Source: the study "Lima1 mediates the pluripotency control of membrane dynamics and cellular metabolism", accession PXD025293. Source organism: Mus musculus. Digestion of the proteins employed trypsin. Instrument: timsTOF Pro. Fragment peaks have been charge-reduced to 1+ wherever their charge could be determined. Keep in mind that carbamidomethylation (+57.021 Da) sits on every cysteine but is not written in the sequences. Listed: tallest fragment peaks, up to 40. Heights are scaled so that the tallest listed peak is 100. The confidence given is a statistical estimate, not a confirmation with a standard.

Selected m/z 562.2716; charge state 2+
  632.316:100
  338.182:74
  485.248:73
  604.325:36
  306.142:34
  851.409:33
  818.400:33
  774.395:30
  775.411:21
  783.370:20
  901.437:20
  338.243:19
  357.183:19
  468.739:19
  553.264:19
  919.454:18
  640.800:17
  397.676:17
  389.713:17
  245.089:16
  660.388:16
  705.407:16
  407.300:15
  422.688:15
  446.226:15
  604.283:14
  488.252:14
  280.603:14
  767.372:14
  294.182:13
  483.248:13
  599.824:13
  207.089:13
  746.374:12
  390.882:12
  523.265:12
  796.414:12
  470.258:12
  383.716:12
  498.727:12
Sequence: SHIFFWTW (prob. 0.95)
Modified residues: none; Chemical formula: C59H70N12O11; Calculated monoisotopic mass: 1122.5287 Da; Error: -0.0 ppm; Intensity explained: 46%; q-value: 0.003; Precursor neutral mass: 1122.529 Da; Peptide ends: one end was not made by the enzyme; Stretches of unproven order: S1-I3
Interpreted peaks: 306.142 [y2] | 338.182 [b3] | 485.248 [b4] | 632.316 [b5] | 818.400 [b6] | 919.454 [b7] | 207.089 [b2-H2O] | 901.437 [b7-H2O] | 604.325 [a5] | 553.264 [precursor-H2O^2]